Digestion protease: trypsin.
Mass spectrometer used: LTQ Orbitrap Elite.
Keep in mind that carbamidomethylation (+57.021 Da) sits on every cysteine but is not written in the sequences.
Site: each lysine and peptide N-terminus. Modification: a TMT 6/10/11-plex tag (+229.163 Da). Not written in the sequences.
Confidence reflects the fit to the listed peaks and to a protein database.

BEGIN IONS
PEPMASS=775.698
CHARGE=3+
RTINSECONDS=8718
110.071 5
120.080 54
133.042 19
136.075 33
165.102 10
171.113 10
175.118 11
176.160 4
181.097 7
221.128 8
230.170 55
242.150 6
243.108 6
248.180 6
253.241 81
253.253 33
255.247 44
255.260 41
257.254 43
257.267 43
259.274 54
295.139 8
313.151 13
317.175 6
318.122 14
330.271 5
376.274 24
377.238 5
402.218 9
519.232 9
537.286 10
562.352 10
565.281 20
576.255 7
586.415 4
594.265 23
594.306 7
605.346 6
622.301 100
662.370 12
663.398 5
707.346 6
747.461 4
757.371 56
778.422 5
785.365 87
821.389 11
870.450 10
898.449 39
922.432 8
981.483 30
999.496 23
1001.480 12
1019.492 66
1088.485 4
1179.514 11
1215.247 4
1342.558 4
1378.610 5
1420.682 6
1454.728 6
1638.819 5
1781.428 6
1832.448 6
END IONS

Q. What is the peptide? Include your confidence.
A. DGYGYLTFCPTNLGTTCR (prob. 0.99)

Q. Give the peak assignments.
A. 120.080 = immonium F, 133.042 = immonium C(cam), 136.075 = immonium Y, 171.113 = int LG, 175.118 = y1, 230.170 = intact tag, 295.139 = int PTN-H2O, 313.151 = int PTN, 318.122 = y2-NH3, 402.218 = b2, 519.232 = y4-H2O, 537.286 = a3, 565.281 = b3, 576.255 = y5-H2O, 594.265 = y5, 594.306 = a4, 622.301 = b4, 707.346 = y6, 757.371 = a5, 785.365 = b5, 821.389 = y7, 870.450 = a6, 898.449 = b6, 922.432 = y8, 981.483 = b7-H2O, 999.496 = b7, 1001.480 = y9-H2O, 1019.492 = y9, 1179.514 = y10

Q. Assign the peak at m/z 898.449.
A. m/z 898.449: b6, the first 6 residues (DGYGYL), charge 1+.

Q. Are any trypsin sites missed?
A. None were missed.

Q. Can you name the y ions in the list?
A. y1, y5, y6, y7, y8, y9 and y10.